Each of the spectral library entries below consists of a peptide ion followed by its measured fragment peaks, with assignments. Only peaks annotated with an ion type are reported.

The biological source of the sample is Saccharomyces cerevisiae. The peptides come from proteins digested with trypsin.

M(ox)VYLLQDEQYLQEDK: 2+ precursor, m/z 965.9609
373.1710	3	y_3-H2O
382.1792	3	a_3
390.2385	2	int. YLL
391.1802	10	y_3
410.1739	32	b_3
459.2590	6	b_4-CH4SO
495.2640	9	a_4
501.2326	3	y_4-H2O
519.2414	18	y_4
523.2585	28	b_4
632.3192	7	y_5
636.3390	25	b_5
648.2892	2	y_10(2+)
764.3954	3	b_6
795.3873	5	y_6
923.4321	3	y_7
1052.4836	4	y_8
1167.5247	2	y_9
1295.5781	3	y_10
1408.6659	2	y_11
1684.8053	14	y_13
1930.9070	100	parent
Probability: 99%

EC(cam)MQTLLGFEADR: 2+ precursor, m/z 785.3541
260.1055	6	int. MQ
272.0684	6	b_2-H2O
290.0816	10	b_2
361.1519	4	int. MQT
361.1837	10	y_3
403.1107	5	b_3-H2O
490.2254	18	y_4
531.1673	13	b_4-H2O
549.1787	11	b_4
632.2158	26	b_5-H2O
637.2968	12	y_5
650.2239	7	b_5
694.3131	100	y_6
745.2992	14	b_6-H2O
763.3061	15	b_6
807.3959	65	y_7
858.3779	10	b_7-H2O
876.3917	12	b_7
920.4816	23	y_8
1021.5291	20	y_9
1149.5922	8	y_10
1263.6083	8	y_11-NH3
1280.6255	6	y_11
1440.6656	6	y_12
1569.7003	59	parent
Probability: 99%

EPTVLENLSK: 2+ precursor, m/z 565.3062
310.1329	13	b_3-H2O
409.2070	29	b_4-H2O
491.7843	17	y_9-H2O(2+)
500.7838	28	y_9(2+)
540.2969	13	b_5
556.3142	13	parent-H2O(2+)
590.3068	100	y_5
686.3753	17	y_6-NH3
703.3984	70	y_6
802.4679	21	y_7
903.5084	63	y_8
Probability: 99%

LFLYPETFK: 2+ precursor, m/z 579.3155
374.2460	23	b_3
392.6963	29	y_6(2+)
395.2253	14	y_3
621.3246	99	y_5
784.3888	30	y_6
897.4703	100	y_7
Probability: 98%

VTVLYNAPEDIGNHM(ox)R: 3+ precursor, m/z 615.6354
282.1828	25	b_3-H2O
300.1942	13	b_3
413.2740	12	b_4
490.2677	6	int. VLYN
542.7442	57	y_9(2+)
566.2776	7	y_5-CH4SO
609.6272	13	parent-H2O(3+)
630.2708	32	y_5
679.3610	7	y_6-CH4SO
716.8156	52	y_12(2+)
743.3630	26	y_6
761.4170	7	b_7
764.8477	6	y_13-NH3(2+)
790.8893	6	y_14-CH4SO(2+)
822.8967	15	y_14(2+)
823.3947	26	y_14(2+)+i
987.4286	6	y_8
1020.4870	23	y_9-CH4SO
1084.4828	21	y_9
1155.5221	64	y_10
1269.5576	71	y_11
1414.6001	23	y_12-H2O
1432.6233	100	y_12
1545.7050	81	y_13
1745.8319	33	y_15
Probability: 99%

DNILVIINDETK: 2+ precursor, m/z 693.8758
230.0766	26	b_2
343.1608	51	b_3
456.2444	100	b_4
492.2280	13	y_4
538.2809	6	b_5-NH3
555.3137	38	b_5
606.2681	28	y_5
719.3496	20	y_6
832.4399	59	y_7
931.5035	52	y_8
1044.5968	39	y_9
Probability: 99%